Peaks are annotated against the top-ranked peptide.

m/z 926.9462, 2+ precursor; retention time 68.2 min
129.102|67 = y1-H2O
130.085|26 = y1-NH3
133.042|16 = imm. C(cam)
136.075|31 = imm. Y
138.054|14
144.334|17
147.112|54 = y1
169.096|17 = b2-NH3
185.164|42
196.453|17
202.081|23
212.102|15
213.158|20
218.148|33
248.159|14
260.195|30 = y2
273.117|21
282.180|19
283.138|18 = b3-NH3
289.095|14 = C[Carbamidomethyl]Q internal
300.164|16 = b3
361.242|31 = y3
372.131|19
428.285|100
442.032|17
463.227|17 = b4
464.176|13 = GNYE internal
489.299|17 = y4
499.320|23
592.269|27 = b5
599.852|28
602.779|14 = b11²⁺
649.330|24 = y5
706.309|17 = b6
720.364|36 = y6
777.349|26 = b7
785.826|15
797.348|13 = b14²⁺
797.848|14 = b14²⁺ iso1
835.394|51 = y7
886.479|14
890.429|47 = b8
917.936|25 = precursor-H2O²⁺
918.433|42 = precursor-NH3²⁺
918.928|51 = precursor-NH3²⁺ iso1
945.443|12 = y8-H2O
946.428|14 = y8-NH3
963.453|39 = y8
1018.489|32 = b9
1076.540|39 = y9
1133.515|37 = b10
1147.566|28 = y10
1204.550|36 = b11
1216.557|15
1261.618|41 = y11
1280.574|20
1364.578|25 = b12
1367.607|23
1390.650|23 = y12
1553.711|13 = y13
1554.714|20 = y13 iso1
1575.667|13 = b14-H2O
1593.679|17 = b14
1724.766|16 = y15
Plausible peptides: {"KGNYENALQDAC[Carbamidomethyl]QTIK": "very high, 99%"}
Theoretical neutral mass: 1851.8785 Da
Mass error: -0.4 ppm
Share of listed intensity explained: 69%
Bond coverage: 14 of 15
Source protein: Stress-induced-phosphoprotein 1 (STIP1, A0A671U2K8)

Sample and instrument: Species sampled: Sparus aurata. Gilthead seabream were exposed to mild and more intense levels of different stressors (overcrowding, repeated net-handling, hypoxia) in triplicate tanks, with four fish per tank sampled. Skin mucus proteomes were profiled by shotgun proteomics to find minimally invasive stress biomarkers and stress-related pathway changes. Sample conditions: material: skin mucus; treatment: hypoxia. For digestion, trypsin was used. The spectra were recorded on Q Exactive.